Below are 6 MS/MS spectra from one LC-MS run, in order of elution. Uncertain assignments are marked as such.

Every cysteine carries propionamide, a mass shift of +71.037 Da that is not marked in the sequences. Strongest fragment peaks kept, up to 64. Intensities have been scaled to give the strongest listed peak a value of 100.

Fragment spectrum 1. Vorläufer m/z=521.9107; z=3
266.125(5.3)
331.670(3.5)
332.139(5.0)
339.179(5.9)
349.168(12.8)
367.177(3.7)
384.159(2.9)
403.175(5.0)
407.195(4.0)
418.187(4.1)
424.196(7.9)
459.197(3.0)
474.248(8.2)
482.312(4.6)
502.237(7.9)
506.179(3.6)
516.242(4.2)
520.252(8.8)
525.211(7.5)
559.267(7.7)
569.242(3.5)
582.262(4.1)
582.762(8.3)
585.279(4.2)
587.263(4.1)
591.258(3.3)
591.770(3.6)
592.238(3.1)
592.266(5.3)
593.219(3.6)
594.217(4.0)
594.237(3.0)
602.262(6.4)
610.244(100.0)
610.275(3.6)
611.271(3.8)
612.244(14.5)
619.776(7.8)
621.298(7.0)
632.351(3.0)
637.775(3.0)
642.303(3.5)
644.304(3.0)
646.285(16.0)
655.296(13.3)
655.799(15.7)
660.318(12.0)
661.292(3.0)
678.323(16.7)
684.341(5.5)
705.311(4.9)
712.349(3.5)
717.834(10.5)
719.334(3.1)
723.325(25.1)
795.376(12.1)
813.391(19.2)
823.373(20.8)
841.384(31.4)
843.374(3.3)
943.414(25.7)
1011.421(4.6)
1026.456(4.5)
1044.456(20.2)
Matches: not identified

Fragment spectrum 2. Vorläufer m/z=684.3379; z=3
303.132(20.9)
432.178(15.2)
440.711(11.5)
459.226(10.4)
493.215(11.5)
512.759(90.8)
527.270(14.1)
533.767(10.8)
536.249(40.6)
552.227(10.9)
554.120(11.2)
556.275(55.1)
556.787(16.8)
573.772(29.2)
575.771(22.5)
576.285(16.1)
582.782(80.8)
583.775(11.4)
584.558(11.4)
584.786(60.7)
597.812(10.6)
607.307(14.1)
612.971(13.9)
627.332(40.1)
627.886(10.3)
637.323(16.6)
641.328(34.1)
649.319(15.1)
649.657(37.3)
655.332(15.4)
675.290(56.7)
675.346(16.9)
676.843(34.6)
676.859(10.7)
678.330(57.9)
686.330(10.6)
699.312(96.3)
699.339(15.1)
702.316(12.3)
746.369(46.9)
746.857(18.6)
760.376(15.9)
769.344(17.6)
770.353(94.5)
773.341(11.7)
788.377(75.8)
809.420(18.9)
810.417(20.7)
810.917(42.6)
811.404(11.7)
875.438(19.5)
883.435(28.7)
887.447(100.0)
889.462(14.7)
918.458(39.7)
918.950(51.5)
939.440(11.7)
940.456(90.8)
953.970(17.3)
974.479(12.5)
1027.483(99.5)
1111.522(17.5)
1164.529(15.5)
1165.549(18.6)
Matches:
1. SGASEKDIVHSGLAYTMER - 99%
Elemental formula: C86H139N25O31S
Peak assignments: 536.249 -> y4 | 699.312 -> y5 | 770.353 -> y6 | 883.435 -> y7 | 940.456 -> y8 | 1027.483 -> y9 | 1164.529 -> y10 | 582.782 -> y10^2 | 746.369 -> y13^2 | 810.417 -> y14^2 | 918.458 -> y16^2 | 953.970 -> y17^2 | 303.132 -> b4 | 432.178 -> b5 | 675.290 -> b7 | 788.377 -> b8 | 887.447 -> b9 | 512.759 -> b10^2 | 1111.522 -> b11 | 556.275 -> b11^2 | 584.786 -> b12^2 | 641.328 -> b13^2 | 676.843 -> b14^2 | 573.772 -> y10-H2O^2 | 575.771 -> b12-H2O^2 | 678.330 -> p-H2O^3

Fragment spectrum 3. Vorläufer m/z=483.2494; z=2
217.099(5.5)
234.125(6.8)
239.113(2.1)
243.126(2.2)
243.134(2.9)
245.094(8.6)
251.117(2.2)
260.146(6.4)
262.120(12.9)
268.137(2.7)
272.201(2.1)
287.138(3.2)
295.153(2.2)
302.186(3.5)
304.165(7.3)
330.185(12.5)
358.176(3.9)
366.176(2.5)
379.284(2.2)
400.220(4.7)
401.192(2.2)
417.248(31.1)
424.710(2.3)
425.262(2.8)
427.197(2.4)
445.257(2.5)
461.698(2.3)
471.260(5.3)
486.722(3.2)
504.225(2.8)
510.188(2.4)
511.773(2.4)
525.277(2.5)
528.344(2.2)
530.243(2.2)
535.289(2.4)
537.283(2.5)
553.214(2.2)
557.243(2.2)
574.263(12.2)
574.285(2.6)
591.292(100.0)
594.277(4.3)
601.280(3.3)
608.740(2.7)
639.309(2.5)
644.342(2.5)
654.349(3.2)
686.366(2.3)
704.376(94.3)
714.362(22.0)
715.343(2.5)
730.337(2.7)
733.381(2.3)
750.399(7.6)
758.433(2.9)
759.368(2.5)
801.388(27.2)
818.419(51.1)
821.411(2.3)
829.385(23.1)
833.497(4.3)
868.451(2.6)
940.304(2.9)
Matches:
1. FNICLER - 99%
Elemental formula: C42H68N12O12S
Peak assignments: 304.165 -> y2 | 417.248 -> y3 | 591.292 -> y4 | 704.376 -> y5 | 818.419 -> y6 | 262.120 -> b2 | 287.138 -> y2-NH3 | 400.220 -> y3-NH3 | 574.263 -> y4-NH3 | 686.366 -> y5-H2O | 801.388 -> y6-NH3 | 245.094 -> b2-NH3 | 358.176 -> b3-NH3 | 234.125 -> a2 | 243.134 -> int LE

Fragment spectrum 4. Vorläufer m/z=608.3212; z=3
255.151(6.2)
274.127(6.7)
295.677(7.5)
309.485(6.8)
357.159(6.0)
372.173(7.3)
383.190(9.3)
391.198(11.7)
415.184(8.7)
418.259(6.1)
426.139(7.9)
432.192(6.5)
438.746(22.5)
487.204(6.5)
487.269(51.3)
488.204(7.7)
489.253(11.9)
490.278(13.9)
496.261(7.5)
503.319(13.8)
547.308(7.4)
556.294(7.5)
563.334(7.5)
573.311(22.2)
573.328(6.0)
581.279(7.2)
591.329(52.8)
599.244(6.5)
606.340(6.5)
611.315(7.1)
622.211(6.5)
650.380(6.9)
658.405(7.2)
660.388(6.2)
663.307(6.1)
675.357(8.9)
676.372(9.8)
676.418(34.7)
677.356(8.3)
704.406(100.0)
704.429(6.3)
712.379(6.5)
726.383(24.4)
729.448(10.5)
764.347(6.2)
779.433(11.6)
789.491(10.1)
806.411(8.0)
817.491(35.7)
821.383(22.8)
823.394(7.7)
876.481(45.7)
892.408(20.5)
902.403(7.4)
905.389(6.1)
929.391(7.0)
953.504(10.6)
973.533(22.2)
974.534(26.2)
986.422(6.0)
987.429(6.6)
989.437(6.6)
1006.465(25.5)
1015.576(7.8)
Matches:
1. RVYATILNAGTNT[Dehydrated]DGFK - 40%
2. RVYATILNAGTNTD[Dehydrated]GFK - 25%
3. RVYATILNAGT[Dehydrated]NTDGFK - 20%
Peak assignments, taking the likeliest candidate: 663.307 -> y6 | 764.347 -> y7 | 821.383 -> y8 | 892.408 -> y9 | 1006.465 -> y10 | 490.278 -> b4 | 591.329 -> b5 | 704.406 -> b6 | 817.491 -> b7 | 989.437 -> y10-NH3 | 573.311 -> b5-H2O | 789.491 -> a7

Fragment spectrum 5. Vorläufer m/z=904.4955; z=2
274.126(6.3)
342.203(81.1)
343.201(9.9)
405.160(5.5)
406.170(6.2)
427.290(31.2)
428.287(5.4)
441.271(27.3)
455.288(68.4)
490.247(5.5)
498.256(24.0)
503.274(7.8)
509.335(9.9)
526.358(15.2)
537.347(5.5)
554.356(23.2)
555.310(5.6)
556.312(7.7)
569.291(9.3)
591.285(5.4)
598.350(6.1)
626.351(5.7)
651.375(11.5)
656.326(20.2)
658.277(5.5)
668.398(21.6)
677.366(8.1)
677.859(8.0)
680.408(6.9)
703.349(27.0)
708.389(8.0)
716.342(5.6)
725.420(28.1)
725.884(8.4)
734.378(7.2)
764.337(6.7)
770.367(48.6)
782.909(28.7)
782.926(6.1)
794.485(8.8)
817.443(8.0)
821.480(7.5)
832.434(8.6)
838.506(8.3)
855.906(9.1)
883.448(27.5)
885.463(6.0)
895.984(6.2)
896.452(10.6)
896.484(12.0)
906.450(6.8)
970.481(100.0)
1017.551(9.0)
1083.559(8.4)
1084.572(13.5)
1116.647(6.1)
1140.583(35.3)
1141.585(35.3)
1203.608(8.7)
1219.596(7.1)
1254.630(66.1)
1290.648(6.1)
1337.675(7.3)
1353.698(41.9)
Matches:
1. LDLIVNGISINSAYTSK - 99%
Elemental formula: C80H134N20O27
Peak assignments: 498.256 -> y4 | 569.291 -> y5 | 656.326 -> y6 | 770.367 -> y7 | 883.448 -> y8 | 970.481 -> y9 | 1083.559 -> y10 | 1140.583 -> y11 | 1254.630 -> y12 | 1353.698 -> y13 | 342.203 -> b3 | 455.288 -> b4 | 554.356 -> b5 | 668.398 -> b6 | 725.420 -> b7 | 838.506 -> b8 | 651.375 -> b6-NH3 | 708.389 -> b7-NH3 | 821.480 -> b8-NH3 | 427.290 -> a4 | 526.358 -> a5 | 895.984 -> p-NH3^2 | 441.271 -> int DLIV | 896.484 -> p-NH3^2 isotope | 1141.585 -> y11 isotope

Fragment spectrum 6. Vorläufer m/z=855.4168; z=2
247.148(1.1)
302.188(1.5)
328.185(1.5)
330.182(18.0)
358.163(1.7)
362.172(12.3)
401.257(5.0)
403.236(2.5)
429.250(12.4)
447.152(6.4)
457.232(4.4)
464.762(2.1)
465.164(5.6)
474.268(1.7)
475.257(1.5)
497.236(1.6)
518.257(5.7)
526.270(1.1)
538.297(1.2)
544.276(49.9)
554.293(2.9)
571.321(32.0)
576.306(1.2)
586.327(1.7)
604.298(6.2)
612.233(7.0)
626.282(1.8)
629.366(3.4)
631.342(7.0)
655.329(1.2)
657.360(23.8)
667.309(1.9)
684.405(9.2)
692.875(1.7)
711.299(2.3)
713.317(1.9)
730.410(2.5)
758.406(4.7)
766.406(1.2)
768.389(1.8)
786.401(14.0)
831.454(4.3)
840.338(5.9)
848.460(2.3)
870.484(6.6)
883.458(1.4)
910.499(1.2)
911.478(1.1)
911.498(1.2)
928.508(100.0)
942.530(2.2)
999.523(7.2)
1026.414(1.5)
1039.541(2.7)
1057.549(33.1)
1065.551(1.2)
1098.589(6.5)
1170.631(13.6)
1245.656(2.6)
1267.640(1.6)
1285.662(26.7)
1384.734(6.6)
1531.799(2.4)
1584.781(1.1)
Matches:
1. NSSCFVEWIPNNVK at M+2 - 90%
Elemental formula: C76H114N20O23S
Peak assignments: 474.268 -> y4 | 571.321 -> y5 | 684.405 -> y6 | 870.484 -> y7 | 999.523 -> y8 | 1098.589 -> y9 | 1245.656 -> y10 | 554.293 -> y5-NH3

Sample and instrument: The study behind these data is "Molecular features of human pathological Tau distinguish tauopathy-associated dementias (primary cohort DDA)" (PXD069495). Species sampled: Homo sapiens. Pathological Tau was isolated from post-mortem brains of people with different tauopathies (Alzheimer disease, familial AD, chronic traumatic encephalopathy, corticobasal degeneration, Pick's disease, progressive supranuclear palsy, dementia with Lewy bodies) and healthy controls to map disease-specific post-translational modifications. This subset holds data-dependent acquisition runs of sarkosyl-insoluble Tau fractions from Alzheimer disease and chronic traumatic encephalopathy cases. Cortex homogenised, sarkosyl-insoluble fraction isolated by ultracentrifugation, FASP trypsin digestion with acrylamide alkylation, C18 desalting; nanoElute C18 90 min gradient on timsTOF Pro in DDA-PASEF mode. Sample conditions: material: cerebral cortex; clinical group: chronic traumatic encephalopathy; extract: sarkosyl-insoluble fraction. The digesting enzyme was trypsin. Measured on timsTOF Pro.